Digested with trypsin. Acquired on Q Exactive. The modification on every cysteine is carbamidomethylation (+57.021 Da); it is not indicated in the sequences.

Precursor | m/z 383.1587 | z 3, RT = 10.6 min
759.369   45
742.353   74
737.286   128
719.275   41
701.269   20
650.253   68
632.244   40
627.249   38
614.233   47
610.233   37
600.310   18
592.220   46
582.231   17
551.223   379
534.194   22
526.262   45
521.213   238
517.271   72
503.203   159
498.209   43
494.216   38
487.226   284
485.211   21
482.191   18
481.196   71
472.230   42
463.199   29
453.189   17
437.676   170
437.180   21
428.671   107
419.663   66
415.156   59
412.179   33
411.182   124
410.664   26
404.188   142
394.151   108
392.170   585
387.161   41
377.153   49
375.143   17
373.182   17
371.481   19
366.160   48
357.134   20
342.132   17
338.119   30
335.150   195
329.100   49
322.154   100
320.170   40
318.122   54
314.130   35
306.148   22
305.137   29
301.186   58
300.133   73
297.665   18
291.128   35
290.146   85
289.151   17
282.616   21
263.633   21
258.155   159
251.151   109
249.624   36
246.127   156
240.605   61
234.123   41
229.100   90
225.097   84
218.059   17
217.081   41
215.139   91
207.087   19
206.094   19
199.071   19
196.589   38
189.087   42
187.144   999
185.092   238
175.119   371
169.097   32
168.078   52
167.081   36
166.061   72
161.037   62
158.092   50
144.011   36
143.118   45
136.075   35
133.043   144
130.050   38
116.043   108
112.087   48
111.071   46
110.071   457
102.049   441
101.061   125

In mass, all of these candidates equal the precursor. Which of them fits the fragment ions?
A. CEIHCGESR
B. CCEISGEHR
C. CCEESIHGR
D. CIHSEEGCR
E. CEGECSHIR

It is D, CIHSEEGCR.

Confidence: almost certain
Fragment annotation: 110.071 = imm. H; 112.087 = imm. R-NH3; 133.043 = a1; 158.092 = y1-NH3; 168.078 = y2++; 175.119 = y1; 196.589 = y3++; 206.094 = b3++; 240.605 = b4-H2O++; 246.127 = a2; 314.130 = b5++; 318.122 = y2-NH3; 335.150 = y2; 375.143 = y3-NH3; 377.153 = parent-H2O+++; 392.170 = y3; 411.182 = b3; 428.671 = y7-H2O++; 437.676 = y7++; 485.211 = y8-H2O++; 494.216 = y8++; 498.209 = b4; 503.203 = y4-H2O; 521.213 = y4; 627.249 = b5; 632.244 = y5-H2O; 650.253 = y5; 719.275 = y6-H2O; 737.286 = y6